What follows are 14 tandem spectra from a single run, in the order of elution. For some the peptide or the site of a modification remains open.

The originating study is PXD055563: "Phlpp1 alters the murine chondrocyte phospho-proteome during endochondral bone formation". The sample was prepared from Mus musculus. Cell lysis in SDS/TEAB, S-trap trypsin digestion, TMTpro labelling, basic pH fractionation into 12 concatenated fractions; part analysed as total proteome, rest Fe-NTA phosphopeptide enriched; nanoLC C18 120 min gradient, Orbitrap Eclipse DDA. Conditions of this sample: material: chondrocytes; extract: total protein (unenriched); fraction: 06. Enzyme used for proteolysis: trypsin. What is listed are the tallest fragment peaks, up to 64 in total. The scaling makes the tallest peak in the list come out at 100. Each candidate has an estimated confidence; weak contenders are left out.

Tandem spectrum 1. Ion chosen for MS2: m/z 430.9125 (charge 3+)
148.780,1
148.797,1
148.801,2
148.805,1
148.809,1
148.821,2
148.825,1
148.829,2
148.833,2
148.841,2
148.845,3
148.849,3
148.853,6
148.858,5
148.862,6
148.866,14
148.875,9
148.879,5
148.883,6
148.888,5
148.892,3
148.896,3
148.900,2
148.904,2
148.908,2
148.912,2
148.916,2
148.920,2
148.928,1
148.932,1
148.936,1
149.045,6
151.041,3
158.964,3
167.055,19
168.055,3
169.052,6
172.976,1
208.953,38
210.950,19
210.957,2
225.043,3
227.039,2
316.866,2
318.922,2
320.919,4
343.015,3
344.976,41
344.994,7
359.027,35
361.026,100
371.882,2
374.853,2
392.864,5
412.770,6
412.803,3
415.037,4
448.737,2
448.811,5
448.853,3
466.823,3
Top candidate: unassigned

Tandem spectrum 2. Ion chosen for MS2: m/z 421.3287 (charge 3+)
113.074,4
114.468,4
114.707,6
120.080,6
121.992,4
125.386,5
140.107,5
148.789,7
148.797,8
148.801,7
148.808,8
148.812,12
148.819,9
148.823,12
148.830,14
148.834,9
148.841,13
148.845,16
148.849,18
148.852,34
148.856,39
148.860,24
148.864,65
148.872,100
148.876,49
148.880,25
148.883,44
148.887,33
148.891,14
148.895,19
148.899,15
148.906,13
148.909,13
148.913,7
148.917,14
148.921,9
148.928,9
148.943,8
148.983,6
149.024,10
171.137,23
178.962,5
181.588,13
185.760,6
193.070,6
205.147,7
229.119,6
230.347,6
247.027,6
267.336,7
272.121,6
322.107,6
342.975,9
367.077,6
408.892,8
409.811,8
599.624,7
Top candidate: not identified

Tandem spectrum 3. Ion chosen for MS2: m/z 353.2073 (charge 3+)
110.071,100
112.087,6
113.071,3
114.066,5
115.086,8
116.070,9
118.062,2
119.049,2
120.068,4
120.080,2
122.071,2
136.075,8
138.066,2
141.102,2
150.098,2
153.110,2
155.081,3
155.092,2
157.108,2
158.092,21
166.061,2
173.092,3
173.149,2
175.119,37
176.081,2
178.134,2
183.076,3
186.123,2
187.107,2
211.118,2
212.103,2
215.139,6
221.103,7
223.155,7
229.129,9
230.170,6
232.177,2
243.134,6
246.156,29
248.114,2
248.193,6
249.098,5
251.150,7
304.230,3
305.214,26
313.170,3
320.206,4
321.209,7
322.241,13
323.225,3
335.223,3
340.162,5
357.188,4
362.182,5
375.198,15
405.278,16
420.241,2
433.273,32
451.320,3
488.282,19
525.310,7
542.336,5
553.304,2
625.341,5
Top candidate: unassigned

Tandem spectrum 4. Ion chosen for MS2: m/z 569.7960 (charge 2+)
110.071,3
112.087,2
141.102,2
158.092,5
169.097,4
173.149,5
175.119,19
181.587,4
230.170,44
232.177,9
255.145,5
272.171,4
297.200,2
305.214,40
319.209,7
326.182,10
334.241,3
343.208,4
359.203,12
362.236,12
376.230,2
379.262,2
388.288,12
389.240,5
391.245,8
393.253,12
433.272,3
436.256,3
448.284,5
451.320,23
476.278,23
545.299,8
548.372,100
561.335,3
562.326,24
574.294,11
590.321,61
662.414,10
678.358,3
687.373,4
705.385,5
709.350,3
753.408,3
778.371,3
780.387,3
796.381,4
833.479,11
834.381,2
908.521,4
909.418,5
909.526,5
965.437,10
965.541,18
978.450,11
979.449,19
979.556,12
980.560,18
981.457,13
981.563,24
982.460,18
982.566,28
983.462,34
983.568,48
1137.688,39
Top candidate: [+304.2071]-MASDSPAR
Confidence: 45%
Peak identities:
110.071,3 <?>
112.087,2 <immonium R-NH3>
141.102,2 <?>
158.092,5 <y1-NH3>
169.097,4 <?>
173.149,5 <?>
175.119,19 <y1>
181.587,4 <?>
230.170,44 <?>
232.177,9 <?>
255.145,5 <?>
272.171,4 <?>
297.200,2 <?>
305.214,40 <cleaved tag>
319.209,7 <?>
326.182,10 <y3-NH3>
334.241,3 <?>
343.208,4 <y3>
359.203,12 <?>
362.236,12 <?>
376.230,2 <?>
379.262,2 <?>
388.288,12 <?>
389.240,5 <?>
391.245,8 <?>
393.253,12 <?>
433.272,3 <?>
436.256,3 <b1>
448.284,5 <?>
451.320,23 <?>
476.278,23 <?>
545.299,8 <?>
548.372,100 <?>
561.335,3 <?>
562.326,24 <?>
574.294,11 <?>
590.321,61 <?>
662.414,10 <?>
678.358,3 <?>
687.373,4 <?>
705.385,5 <?>
709.350,3 <b4>
753.408,3 <?>
778.371,3 <b5-H2O>
780.387,3 <?>
796.381,4 <b5>
833.479,11 <?>
834.381,2 <?>
908.521,4 <?>
909.418,5 <?>
909.526,5 <?>
965.437,10 <?>
965.541,18 <?>
978.450,11 <?>
979.449,19 <?>
979.556,12 <?>
980.560,18 <?>
981.457,13 <?>
981.563,24 <?>
982.460,18 <?>
982.566,28 <?>
983.462,34 <?>
983.568,48 <?>
1137.688,39 <?>

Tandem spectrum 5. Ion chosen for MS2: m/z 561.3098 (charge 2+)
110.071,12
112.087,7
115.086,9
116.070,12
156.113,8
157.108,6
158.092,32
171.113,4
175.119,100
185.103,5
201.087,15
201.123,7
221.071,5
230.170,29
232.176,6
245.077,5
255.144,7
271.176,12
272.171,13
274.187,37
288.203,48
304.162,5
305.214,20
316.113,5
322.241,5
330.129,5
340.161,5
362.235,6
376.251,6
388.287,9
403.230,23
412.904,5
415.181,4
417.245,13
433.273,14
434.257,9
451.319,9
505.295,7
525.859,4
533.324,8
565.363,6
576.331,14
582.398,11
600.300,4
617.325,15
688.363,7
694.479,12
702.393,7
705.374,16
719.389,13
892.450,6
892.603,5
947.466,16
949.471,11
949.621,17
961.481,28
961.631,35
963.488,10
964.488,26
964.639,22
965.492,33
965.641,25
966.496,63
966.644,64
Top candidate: [+304.2071]-AEAEELR
Confidence: 75%
Peak identities:
110.071,12 <?>
112.087,7 <immonium R-NH3>
115.086,9 <?>
116.070,12 <?>
156.113,8 <?>
157.108,6 <y1-H2O>
158.092,32 <y1-NH3>
171.113,4 <?>
175.119,100 <y1>
185.103,5 <?>
201.087,15 <?>
201.123,7 <?>
221.071,5 <?>
230.170,29 <?>
232.176,6 <?>
245.077,5 <?>
255.144,7 <?>
271.176,12 <y2-NH3>
272.171,13 <?>
274.187,37 <?>
288.203,48 <y2>
304.162,5 <?>
305.214,20 <cleaved tag>
316.113,5 <?>
322.241,5 <?>
330.129,5 <int. EAE>
340.161,5 <?>
362.235,6 <?>
376.251,6 <b1>
388.287,9 <?>
403.230,23 <?>
412.904,5 <?>
415.181,4 <?>
417.245,13 <y3>
433.273,14 <?>
434.257,9 <?>
451.319,9 <?>
505.295,7 <b2>
525.859,4 <?>
533.324,8 <?>
565.363,6 <?>
576.331,14 <b3>
582.398,11 <?>
600.300,4 <y5-NH3>
617.325,15 <y5>
688.363,7 <?>
694.479,12 <?>
702.393,7 <?>
705.374,16 <b4>
719.389,13 <?>
892.450,6 <?>
892.603,5 <?>
947.466,16 <?>
949.471,11 <?>
949.621,17 <?>
961.481,28 <?>
961.631,35 <?>
963.488,10 <?>
964.488,26 <?>
964.639,22 <?>
965.492,33 <?>
965.641,25 <?>
966.496,63 <?>
966.644,64 <?>

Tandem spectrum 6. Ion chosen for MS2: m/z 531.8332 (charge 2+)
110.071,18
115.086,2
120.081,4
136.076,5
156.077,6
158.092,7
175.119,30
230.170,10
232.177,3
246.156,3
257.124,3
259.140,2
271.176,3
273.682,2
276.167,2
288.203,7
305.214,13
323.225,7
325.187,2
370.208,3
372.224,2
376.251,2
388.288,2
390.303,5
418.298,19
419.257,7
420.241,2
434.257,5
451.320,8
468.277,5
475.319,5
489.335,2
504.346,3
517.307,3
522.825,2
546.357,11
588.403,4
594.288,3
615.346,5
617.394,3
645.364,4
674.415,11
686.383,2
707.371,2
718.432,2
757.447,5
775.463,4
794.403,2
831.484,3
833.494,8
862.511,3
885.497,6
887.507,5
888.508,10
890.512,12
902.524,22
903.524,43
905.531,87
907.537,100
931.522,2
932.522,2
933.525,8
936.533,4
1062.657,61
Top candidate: no confident match

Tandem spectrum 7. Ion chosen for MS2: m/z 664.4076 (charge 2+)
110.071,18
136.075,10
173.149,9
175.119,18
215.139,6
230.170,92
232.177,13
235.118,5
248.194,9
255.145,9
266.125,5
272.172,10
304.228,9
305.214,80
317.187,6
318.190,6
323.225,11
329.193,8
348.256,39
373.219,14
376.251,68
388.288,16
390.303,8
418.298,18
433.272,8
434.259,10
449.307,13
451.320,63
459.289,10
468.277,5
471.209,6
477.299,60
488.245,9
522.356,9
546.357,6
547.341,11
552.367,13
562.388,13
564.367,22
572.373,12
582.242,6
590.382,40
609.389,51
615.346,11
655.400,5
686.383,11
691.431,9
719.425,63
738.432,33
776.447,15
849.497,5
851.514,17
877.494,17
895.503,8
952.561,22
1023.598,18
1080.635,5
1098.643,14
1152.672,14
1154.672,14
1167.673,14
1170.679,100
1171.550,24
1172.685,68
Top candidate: [+304.2071]-ATLTADK[+304.2071]
Confidence: 30%
Other candidates: [+304.2071]-ATITADK[+304.2071] (30%)
Peak identities (best match):
110.071,18 <?>
136.075,10 <?>
173.149,9 <?>
175.119,18 <?>
215.139,6 <?>
230.170,92 <?>
232.177,13 <?>
235.118,5 <?>
248.194,9 <?>
255.145,9 <?>
266.125,5 <?>
272.172,10 <?>
304.228,9 <?>
305.214,80 <cleaved tag>
317.187,6 <?>
318.190,6 <?>
323.225,11 <?>
329.193,8 <?>
348.256,39 <a1>
373.219,14 <?>
376.251,68 <b1>
388.288,16 <?>
390.303,8 <?>
418.298,18 <?>
433.272,8 <?>
434.259,10 <?>
449.307,13 <a2>
451.320,63 <y1>
459.289,10 <b2-H2O>
468.277,5 <?>
471.209,6 <?>
477.299,60 <b2>
488.245,9 <?>
522.356,9 <?>
546.357,6 <?>
547.341,11 <?>
552.367,13 <?>
562.388,13 <a3>
564.367,22 <?>
572.373,12 <b3-H2O>
582.242,6 <?>
590.382,40 <b3>
609.389,51 <?>
615.346,11 <?>
655.400,5 <p-H2O^2>
686.383,11 <?>
691.431,9 <b4>
719.425,63 <?>
738.432,33 <y4>
776.447,15 <?>
849.497,5 <a6>
851.514,17 <y5>
877.494,17 <b6>
895.503,8 <?>
952.561,22 <y6>
1023.598,18 <?>
1080.635,5 <?>
1098.643,14 <?>
1152.672,14 <?>
1154.672,14 <?>
1167.673,14 <?>
1170.679,100 <?>
1171.550,24 <?>
1172.685,68 <?>

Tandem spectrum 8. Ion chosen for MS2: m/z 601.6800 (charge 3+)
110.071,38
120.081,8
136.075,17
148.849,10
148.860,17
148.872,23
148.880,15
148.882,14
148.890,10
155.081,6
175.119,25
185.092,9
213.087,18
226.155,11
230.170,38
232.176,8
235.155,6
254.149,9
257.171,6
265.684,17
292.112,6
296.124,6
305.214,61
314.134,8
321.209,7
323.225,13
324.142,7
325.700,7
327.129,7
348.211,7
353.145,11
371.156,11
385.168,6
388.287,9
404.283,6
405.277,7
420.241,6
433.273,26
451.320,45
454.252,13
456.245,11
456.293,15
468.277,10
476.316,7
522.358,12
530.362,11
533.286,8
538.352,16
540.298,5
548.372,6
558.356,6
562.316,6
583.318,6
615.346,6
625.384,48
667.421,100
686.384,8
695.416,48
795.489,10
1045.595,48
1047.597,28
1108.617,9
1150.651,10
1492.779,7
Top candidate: [+304.2071]-ESSPFRGLSSK[+304.2071]
Confidence: 80%
Peak identities:
110.071,38 <?>
120.081,8 <immonium F>
136.075,17 <?>
148.849,10 <?>
148.860,17 <?>
148.872,23 <?>
148.880,15 <?>
148.882,14 <?>
148.890,10 <?>
155.081,6 <?>
175.119,25 <?>
185.092,9 <?>
213.087,18 <?>
226.155,11 <?>
230.170,38 <?>
232.176,8 <?>
235.155,6 <?>
254.149,9 <?>
257.171,6 <?>
265.684,17 <?>
292.112,6 <?>
296.124,6 <?>
305.214,61 <cleaved tag>
314.134,8 <?>
321.209,7 <?>
323.225,13 <?>
324.142,7 <?>
325.700,7 <?>
327.129,7 <?>
348.211,7 <?>
353.145,11 <?>
371.156,11 <?>
385.168,6 <?>
388.287,9 <?>
404.283,6 <?>
405.277,7 <?>
420.241,6 <?>
433.273,26 <?>
451.320,45 <y1>
454.252,13 <?>
456.245,11 <?>
456.293,15 <?>
468.277,10 <?>
476.316,7 <?>
522.358,12 <?>
530.362,11 <?>
533.286,8 <b7^2>
538.352,16 <y2>
540.298,5 <?>
548.372,6 <?>
558.356,6 <?>
562.316,6 <?>
583.318,6 <?>
615.346,6 <?>
625.384,48 <y3>
667.421,100 <?>
686.384,8 <?>
695.416,48 <?>
795.489,10 <y5>
1045.595,48 <?>
1047.597,28 <?>
1108.617,9 <?>
1150.651,10 <?>
1492.779,7 <?>

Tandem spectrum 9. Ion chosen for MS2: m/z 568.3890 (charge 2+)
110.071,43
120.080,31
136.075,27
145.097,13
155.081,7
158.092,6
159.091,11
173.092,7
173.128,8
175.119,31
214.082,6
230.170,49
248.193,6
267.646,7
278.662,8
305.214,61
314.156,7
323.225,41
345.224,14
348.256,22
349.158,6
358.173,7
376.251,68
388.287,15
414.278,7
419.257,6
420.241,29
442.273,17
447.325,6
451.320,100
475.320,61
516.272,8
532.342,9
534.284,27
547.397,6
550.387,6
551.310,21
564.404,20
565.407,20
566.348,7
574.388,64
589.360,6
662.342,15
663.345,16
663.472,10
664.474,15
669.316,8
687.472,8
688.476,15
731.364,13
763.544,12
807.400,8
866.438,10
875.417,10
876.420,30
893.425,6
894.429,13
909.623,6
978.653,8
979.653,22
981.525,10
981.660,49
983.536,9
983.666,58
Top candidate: unassigned

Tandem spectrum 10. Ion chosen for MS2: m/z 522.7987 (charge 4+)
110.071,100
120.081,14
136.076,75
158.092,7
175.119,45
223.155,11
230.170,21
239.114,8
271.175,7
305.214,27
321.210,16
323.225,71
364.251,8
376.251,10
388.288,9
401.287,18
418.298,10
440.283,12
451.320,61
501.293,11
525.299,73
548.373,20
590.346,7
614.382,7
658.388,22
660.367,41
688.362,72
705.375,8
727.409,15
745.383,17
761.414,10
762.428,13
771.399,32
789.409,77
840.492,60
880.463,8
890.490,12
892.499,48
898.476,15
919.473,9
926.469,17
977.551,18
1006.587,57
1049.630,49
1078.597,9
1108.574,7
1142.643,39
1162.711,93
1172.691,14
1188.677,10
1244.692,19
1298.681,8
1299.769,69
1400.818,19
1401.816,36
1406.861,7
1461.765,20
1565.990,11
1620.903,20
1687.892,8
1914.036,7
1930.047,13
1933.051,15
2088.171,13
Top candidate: no reliable match

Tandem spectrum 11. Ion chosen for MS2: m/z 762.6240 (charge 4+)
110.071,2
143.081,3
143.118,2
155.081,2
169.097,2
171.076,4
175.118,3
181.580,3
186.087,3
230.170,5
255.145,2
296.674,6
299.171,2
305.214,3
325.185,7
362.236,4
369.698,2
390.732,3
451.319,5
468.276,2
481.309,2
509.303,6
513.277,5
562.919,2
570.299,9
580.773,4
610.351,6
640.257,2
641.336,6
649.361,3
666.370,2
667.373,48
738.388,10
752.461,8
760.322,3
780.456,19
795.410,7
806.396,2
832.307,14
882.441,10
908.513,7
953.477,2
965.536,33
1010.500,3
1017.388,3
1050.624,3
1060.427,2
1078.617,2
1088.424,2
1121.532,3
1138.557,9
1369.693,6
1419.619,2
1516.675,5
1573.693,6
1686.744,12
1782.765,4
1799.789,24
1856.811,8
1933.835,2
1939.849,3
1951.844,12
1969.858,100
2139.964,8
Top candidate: unassigned

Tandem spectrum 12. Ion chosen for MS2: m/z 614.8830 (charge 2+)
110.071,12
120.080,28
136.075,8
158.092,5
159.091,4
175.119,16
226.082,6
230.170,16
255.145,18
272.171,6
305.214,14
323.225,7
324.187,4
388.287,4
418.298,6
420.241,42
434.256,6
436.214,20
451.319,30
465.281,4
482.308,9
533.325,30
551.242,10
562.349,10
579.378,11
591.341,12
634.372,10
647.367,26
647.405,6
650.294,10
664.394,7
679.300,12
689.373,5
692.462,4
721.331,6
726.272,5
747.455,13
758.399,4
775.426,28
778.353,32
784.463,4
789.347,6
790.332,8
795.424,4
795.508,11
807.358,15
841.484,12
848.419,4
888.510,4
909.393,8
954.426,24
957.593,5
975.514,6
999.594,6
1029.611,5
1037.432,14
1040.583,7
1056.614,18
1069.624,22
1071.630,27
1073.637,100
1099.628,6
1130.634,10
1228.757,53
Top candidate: [+304.2071]-EVTLPLPR
Confidence: 80%
Peak identities:
110.071,12 <?>
120.080,28 <?>
136.075,8 <?>
158.092,5 <y1-NH3>
159.091,4 <?>
175.119,16 <y1>
226.082,6 <?>
230.170,16 <?>
255.145,18 <y2-NH3>
272.171,6 <y2>
305.214,14 <cleaved tag>
323.225,7 <?>
324.187,4 <?>
388.287,4 <?>
418.298,6 <?>
420.241,42 <?>
434.256,6 <b1>
436.214,20 <?>
451.319,30 <?>
465.281,4 <y4-NH3>
482.308,9 <y4>
533.325,30 <b2>
551.242,10 <?>
562.349,10 <?>
579.378,11 <?>
591.341,12 <?>
634.372,10 <b3>
647.367,26 <?>
647.405,6 <?>
650.294,10 <?>
664.394,7 <?>
679.300,12 <?>
689.373,5 <?>
692.462,4 <?>
721.331,6 <?>
726.272,5 <?>
747.455,13 <b4>
758.399,4 <?>
775.426,28 <?>
778.353,32 <?>
784.463,4 <?>
789.347,6 <?>
790.332,8 <?>
795.424,4 <?>
795.508,11 <y7>
807.358,15 <?>
841.484,12 <?>
848.419,4 <?>
888.510,4 <?>
909.393,8 <?>
954.426,24 <?>
957.593,5 <b6>
975.514,6 <?>
999.594,6 <?>
1029.611,5 <?>
1037.432,14 <?>
1040.583,7 <?>
1056.614,18 <?>
1069.624,22 <?>
1071.630,27 <?>
1073.637,100 <?>
1099.628,6 <?>
1130.634,10 <?>
1228.757,53 <p>
Likely co-fragmented peptide: [+304.2071]-DLNQLFQQDSSSR, 3+, precursor 614.65. Ions: y4 436.214, y5 551.242, b3 647.367, y6 679.300, b4 775.426, y7 807.358, b5 888.510, y8 954.426

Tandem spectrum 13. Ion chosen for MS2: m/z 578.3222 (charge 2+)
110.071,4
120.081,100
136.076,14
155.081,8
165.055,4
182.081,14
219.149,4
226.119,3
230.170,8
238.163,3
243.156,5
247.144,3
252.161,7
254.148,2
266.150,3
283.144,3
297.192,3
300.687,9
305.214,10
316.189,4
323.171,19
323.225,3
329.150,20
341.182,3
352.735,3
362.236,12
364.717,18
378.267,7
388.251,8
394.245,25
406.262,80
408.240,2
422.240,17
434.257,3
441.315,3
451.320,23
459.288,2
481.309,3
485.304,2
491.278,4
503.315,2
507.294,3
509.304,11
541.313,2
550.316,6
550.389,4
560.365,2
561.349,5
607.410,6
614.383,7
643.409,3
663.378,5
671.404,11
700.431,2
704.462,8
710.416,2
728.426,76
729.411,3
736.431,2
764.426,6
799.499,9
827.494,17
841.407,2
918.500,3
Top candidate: not identified
Several fragments fit a peptide of similar m/z: [+304.2071]-GFPGTPGLPGVK[+304.2071], 3+, precursor 579.02. Ions: y1 451.320, b2 509.304, y2 550.389, y3 607.410, b4 663.378, y4 704.462, b5 764.426, b7 918.500

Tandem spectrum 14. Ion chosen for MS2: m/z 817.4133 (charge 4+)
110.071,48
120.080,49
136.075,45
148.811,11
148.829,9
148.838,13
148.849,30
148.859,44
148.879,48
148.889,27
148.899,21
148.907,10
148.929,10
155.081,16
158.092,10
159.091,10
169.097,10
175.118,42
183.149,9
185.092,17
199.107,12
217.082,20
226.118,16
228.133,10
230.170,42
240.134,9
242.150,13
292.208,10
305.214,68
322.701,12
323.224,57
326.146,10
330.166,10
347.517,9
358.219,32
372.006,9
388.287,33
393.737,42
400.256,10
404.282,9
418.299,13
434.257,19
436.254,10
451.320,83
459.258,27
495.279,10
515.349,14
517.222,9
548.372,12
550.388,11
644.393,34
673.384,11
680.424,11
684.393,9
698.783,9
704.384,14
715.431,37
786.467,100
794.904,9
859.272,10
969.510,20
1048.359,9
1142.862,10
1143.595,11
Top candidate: no confident match